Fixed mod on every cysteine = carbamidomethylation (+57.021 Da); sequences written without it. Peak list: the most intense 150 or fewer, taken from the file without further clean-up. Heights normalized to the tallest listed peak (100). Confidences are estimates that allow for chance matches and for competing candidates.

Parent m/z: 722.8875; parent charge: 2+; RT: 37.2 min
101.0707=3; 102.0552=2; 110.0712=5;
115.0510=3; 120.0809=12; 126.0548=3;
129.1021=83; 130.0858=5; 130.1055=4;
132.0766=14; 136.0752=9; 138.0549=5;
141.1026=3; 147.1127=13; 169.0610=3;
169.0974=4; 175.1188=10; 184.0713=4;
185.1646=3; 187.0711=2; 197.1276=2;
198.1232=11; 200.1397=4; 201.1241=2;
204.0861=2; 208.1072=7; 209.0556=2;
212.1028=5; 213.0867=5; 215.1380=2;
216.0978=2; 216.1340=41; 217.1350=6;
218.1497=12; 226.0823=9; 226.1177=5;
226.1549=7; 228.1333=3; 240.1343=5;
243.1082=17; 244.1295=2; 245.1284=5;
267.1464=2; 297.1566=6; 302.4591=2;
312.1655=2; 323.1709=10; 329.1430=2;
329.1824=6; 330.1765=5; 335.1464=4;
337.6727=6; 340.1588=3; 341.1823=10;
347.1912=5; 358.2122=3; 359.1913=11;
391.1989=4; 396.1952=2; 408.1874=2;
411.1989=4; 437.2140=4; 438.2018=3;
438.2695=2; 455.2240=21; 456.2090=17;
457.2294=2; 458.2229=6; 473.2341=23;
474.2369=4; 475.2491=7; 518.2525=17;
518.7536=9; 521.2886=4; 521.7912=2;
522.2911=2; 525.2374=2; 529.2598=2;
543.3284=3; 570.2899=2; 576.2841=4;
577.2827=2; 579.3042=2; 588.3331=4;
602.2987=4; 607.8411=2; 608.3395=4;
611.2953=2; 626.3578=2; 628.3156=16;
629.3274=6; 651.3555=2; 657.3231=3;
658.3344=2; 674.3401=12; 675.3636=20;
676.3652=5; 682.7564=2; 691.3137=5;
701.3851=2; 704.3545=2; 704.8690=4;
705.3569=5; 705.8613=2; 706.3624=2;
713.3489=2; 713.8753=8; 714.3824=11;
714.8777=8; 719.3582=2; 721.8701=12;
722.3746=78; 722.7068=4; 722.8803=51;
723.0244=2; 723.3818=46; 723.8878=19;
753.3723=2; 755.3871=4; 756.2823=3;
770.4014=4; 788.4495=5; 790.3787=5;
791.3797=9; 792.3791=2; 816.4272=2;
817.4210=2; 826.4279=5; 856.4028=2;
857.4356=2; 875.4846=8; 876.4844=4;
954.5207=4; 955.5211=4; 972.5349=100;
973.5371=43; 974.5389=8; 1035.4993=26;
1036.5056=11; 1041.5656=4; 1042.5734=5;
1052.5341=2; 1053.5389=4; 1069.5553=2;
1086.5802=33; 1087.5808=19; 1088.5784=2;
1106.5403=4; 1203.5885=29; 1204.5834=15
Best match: [+42.0106]-TSKNPSISLQEAK (confidence 0.99)
Formula: C61H105N17O23
Share of listed intensity explained: 53%
Bond coverage: 12 of 12
Protein: Uncharacterized protein (A0A7M7J117)
Position in protein: 2-14
Protein's organism: Nasonia vitripennis
Neutral mass: 1443.760 Da
Residues the ladder does not order: none
Assigned peaks: 972.53 is y9; 129.10 is y1-H2O; 722.88 is parent^2+; 723.38 is parent^2+ isotope; 973.54 is y9 isotope; 1086.58 is y10; 473.23 is b4; 455.22 is b4-H2O; 675.36 is y6; 723.89 is parent^2+ 2nd isotope; 1087.58 is y10 isotope; 456.21 is b4-NH3; 147.11 is y1; 218.15 is y2; 714.38 is parent-H2O^2+ isotope; 359.19 is b3; 341.18 is b3-H2O; 974.54 is y9 2nd isotope; 875.48 is y8; 714.88 is parent-H2O^2+ 2nd isotope; 713.88 is parent-H2O^2+; 475.25 is y4; 329.18 is y3-H2O; 629.33 is a6; 458.22 is y4-NH3; 788.45 is y7; 130.09 is y1-NH3; 213.09 is b2-H2O; 330.18 is internal SKN; 676.37 is y6 isotope; 347.19 is y3; 130.11 is y1-H2O isotope; 588.33 is y5; 200.14 is y2-H2O; 770.40 is b7; 474.24 is b4 isotope; 954.52 is y9-H2O; 876.48 is y8 isotope; 955.52 is y9-H2O isotope; 657.32 is b6; 101.07 is immonium Q; 1069.56 is y10-NH3; 312.17 is internal SKN-H2O; 201.12 is y2-NH3; 857.44 is b8; 607.84 is y11^2+; 329.14 is internal QEA; 1088.58 is y10 2nd isotope; 651.36 is y12^2+; 102.06 is immonium E; 753.37 is b7-NH3; 570.29 is b5
Another precursor seems to contribute: NQPAPFYPNQNR [z=2] - 175.12 is y1; 243.11 is b2; 340.16 is b3; 411.20 is b4; 628.32 is y5; 791.38 is y6; 1035.50 is y8; 1106.54 is y9; 1203.59 is y10

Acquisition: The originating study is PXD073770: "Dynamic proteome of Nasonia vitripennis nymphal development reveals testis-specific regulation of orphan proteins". The sample is from Nasonia vitripennis. The proteins had been digested by trypsin. For these measurements the instrument was Q Exactive HF.